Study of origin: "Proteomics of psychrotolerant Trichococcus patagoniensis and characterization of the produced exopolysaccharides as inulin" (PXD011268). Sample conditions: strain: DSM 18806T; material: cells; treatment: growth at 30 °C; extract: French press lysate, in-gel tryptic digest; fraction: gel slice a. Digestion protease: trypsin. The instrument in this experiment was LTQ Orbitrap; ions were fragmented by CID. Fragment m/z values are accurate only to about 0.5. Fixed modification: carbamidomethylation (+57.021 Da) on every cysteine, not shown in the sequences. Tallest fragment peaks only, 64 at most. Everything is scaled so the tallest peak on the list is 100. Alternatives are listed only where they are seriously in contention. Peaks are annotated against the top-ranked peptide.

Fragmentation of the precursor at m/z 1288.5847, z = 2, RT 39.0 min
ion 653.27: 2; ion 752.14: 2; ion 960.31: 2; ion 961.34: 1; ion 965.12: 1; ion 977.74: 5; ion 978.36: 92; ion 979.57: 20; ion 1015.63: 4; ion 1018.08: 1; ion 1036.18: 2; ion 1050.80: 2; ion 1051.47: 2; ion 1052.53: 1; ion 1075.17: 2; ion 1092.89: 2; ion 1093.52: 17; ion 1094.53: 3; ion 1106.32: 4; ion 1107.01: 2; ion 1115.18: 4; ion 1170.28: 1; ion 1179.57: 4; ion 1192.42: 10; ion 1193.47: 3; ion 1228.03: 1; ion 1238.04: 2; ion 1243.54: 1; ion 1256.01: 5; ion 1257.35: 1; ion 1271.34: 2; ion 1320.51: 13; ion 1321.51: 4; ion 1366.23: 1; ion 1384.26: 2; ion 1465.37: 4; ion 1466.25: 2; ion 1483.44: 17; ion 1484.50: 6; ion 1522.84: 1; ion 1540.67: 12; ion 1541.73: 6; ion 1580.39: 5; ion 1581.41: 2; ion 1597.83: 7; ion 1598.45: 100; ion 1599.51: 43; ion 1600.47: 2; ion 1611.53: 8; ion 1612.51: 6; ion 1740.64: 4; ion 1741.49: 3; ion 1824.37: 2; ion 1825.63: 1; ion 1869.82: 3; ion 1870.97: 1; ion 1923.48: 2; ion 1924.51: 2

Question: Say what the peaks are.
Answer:
653.27 → y5
752.14 → y6 +V
978.36 → y8 +PE
1093.52 → y9 +D
1192.42 → y10 +V
1320.51 → y11 +K
1540.67 → y13 +GY
1611.53 → y14 +A
1740.64 → y15 +E
1869.82 → y16 +E
1015.63 → y17++ +C
1050.80 → y18++ +A
1115.18 → y19++ +Q
1179.57 → y20++ +E
1384.26 → b12
1483.44 → b13 +V
1598.45 → b14 +D
960.31 → y8-H2O
1465.37 → b13-H2O
1580.39 → b14-H2O
1094.53 → y9 M+1
1193.47 → y10 M+1
1321.51 → y11 M+1
1466.25 → b13-H2O M+1
1484.50 → b13 M+1
1541.73 → y13 M+1
1599.51 → b14 M+1
1612.51 → y14 M+1
1741.49 → y15 M+1
1870.97 → y16 M+1

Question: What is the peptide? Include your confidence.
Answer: MSEQACEEAGYKVDPEVSMIFR (confidence 0.99)

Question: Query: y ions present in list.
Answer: y5, y6, y8, y9, y10, y11, y13, y14, y15, y16, y17, y18, y19 and y20.

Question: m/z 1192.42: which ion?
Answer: What appears at m/z 1192.42 is y10, namely the last 10 residues (VDPEVSMIFR), charge 1+.